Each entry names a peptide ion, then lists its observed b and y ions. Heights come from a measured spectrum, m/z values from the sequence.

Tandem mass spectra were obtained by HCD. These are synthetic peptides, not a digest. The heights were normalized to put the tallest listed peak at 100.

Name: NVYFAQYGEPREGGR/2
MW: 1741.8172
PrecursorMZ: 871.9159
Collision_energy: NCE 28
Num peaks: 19
175.119 10 y1
214.119 31 b2
289.162 34 y3
377.182 36 b3
418.204 10 y4
524.250 12 b4
595.287 13 b5
610.294 4 y11 2+
671.358 100 y6
683.829 13 y12 2+
723.346 5 b6
765.360 28 y13 2+
857.422 10 y8
886.409 6 b7
1020.486 9 y9
1072.473 19 b9
1219.581 10 y11
1325.627 4 b11
1454.670 13 b12

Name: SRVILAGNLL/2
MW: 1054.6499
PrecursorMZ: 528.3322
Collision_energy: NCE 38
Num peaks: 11
132.102 9 y1
244.140 4 b2
245.186 7 y2
343.209 3 b3
456.293 11 b4
462.785 2 b9 2+
569.377 24 b5
640.414 17 b6
697.436 26 b7
811.478 100 b8
924.562 4 b9

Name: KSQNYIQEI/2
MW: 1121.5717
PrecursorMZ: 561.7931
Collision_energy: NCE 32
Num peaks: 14
132.102 72 y1
216.134 4 b2
261.145 13 y2
311.153 12 b5 2+
344.193 9 b3
367.695 7 b6 2+
389.203 13 y3
431.725 3 b7 2+
458.236 25 b4
496.246 4 b8 2+
621.299 95 b5
734.383 100 b6
862.442 56 b7
991.484 33 b8

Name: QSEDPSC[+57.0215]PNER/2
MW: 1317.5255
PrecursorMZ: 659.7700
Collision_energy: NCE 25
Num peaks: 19
175.119 4 y1
216.098 14 b2
304.162 2 y2
345.140 7 b3
418.204 2 y3
430.190 68 y7 2+
460.167 20 b4
487.703 13 y8 2+
515.257 70 y4
552.225 2 y9 2+
595.741 2 y10 2+
644.252 5 b6
675.288 21 y5
762.320 13 y6
804.283 7 b7
859.373 100 y7
974.400 19 y8
1103.442 15 y9
1190.474 5 y10

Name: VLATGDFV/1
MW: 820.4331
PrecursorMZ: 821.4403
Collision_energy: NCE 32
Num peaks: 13
118.086 2 y1
213.160 100 b2
265.155 50 y2
284.197 63 b3
380.182 6 y3
385.245 20 b4
437.203 4 y4
442.266 5 b5
538.251 28 y5
557.293 26 b6
609.288 12 y6
704.361 14 b7
722.372 4 y7

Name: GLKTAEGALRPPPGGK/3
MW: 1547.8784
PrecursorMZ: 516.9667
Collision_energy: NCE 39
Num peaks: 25
131.081 13 y3 2+
147.113 100 y1
171.113 26 b2
204.134 31 y2
228.134 7 y5 2+
261.156 12 y3
299.208 5 b3
358.208 22 y4
400.255 6 b4
455.261 41 y5
475.283 26 y10 2+
499.293 17 b10 2+
539.804 27 y11 2+
552.314 95 y6
575.322 43 y12 2+
625.846 41 y13 2+
689.894 24 y14 2+
708.415 21 y7
728.394 6 b8
821.499 32 y8
892.536 10 y9
949.558 64 y10
1078.600 41 y11
1149.637 19 y12
1250.685 16 y13

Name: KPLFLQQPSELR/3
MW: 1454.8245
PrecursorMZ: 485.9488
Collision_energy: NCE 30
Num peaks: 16
175.119 6 y1
226.155 4 b2
288.203 13 y2
300.199 2 b5 2+
301.169 19 y5 2+
339.239 8 b3
364.229 5 b6 2+
417.246 4 y3
428.258 1 b7 2+
504.278 16 y4
599.392 32 b5
601.330 100 y5
727.450 21 b6
729.389 9 y6
855.509 5 b7
857.448 1 y7

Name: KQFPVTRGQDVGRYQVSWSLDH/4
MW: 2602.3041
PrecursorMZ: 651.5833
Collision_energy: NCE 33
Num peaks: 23
156.077 100 y1
257.161 8 b2
271.104 39 y2
351.203 1 b6 2+
384.188 6 y3
404.229 9 b3
471.220 6 y4
579.307 2 b10 2+
657.299 2 y5
668.661 1 y17 3+
701.684 2 y18 3+
723.860 12 y12 2+
734.035 35 y19 3+
740.715 1 b19 3+
744.331 3 y6
778.410 1 b20 3+
783.057 40 y20 3+
816.752 2 b21 3+
825.744 20 y21 3+
843.400 1 y7
873.913 1 y15 2+
974.013 3 b17 2+
1100.548 2 y19 2+

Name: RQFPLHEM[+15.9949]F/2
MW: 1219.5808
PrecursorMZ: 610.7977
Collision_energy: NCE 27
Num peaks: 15
166.086 4 y1
285.167 4 b2
313.122 27 y2
390.219 37 b6 2+
432.235 28 b3
442.164 13 y3
454.741 89 b7 2+
528.258 100 b8 2+
529.288 3 b4
579.223 17 y4
642.372 47 b5
779.431 70 b6
789.360 21 y6
908.474 35 b7
936.428 4 y7

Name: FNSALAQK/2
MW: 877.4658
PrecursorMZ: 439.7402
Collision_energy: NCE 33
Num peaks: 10
147.113 48 y1
230.150 2 y4 2+
262.119 41 b2
275.171 44 y2
346.208 79 y3
349.151 6 b3
459.293 61 y4
530.330 31 y5
617.362 100 y6
731.405 54 y7

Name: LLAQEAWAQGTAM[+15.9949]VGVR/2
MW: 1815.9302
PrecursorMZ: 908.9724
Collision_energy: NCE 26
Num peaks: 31
175.119 10 y1
227.175 14 b2
274.187 4 y2
298.213 6 b3
331.209 27 y3
426.271 10 b4
430.277 12 y4
555.314 20 b5
577.313 11 y5
626.351 26 b6
648.350 16 y6
749.397 12 y7
760.370 14 y14 2+
795.888 16 y15 2+
806.419 73 y8
812.430 25 b7
852.430 2 y16 2+
883.467 22 b8
934.477 63 y9
1005.515 100 y10
1011.526 12 b9
1068.547 5 b10
1169.595 4 b11
1191.594 67 y11
1240.632 2 b12
1262.631 37 y12
1387.667 4 b13
1391.674 19 y13
1486.736 4 b14
1519.732 4 y14
1590.769 2 y15

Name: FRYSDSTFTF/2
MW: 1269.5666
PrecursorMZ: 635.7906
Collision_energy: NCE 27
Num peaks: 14
166.086 54 y1
267.134 87 y2
304.177 3 b2
414.202 3 y3
429.193 3 b7 2+
467.240 2 b3
502.727 3 b8 2+
553.251 30 b9 2+
554.272 2 b4
669.299 16 b5
756.331 12 b6
857.379 64 b7
1004.447 100 b8
1105.495 28 b9

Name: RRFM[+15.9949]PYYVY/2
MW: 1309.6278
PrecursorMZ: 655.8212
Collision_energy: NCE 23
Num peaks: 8
182.081 13 y1
281.150 15 y2
313.210 8 b2
434.218 10 b6 2+
515.750 37 b7 2+
565.284 100 b8 2+
607.313 17 b4
704.329 22 y5